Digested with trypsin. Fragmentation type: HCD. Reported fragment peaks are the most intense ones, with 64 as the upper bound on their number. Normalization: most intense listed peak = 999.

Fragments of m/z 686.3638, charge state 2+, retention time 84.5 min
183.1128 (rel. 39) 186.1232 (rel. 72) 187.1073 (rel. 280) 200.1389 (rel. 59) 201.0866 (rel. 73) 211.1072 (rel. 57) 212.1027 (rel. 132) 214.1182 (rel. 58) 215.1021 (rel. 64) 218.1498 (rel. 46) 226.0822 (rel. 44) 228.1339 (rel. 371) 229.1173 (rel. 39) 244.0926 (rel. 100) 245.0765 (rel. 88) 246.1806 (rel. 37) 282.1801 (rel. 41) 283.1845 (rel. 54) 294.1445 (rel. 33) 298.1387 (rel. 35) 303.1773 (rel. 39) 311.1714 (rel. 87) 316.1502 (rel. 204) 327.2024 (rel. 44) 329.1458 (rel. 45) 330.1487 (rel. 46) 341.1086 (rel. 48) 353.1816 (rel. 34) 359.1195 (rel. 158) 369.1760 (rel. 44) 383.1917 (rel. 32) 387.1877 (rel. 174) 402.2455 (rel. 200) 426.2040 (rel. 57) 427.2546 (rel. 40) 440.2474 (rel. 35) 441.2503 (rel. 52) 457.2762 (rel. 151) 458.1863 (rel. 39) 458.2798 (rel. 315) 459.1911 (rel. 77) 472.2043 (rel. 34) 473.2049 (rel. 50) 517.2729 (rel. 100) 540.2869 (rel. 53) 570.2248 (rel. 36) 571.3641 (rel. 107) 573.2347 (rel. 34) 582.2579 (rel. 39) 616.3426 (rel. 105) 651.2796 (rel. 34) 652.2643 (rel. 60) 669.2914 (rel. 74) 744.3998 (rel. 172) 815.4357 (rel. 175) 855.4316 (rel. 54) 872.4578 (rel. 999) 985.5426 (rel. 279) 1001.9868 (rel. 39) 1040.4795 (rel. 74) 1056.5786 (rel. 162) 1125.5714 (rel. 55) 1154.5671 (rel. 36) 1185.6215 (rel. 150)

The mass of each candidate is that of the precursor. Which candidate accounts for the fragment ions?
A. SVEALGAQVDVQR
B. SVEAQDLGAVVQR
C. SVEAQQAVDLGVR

A, peptide SVEALGAQVDVQR. Matched ions (b and y): 13 for A, 8 for B and 6 for C.

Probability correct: 99%
Labelled peaks:
187.1073	b(2)
200.1389	internal QV-CO
201.0866	internal EA
211.1072	internal VE-H2O
215.1021	internal VD
228.1339	internal QV
229.1173	internal VE
298.1387	b(3)-H2O
303.1773	y(2)
316.1502	b(3)
369.1760	b(4)-H2O
387.1877	b(4)
402.2455	y(3)
517.2729	y(4)
616.3426	y(5)
744.3998	y(6)
815.4357	y(7)
855.4316	y(8)-NH3
872.4578	y(8)
985.5426	y(9)
1056.5786	y(10)
1185.6215	y(11)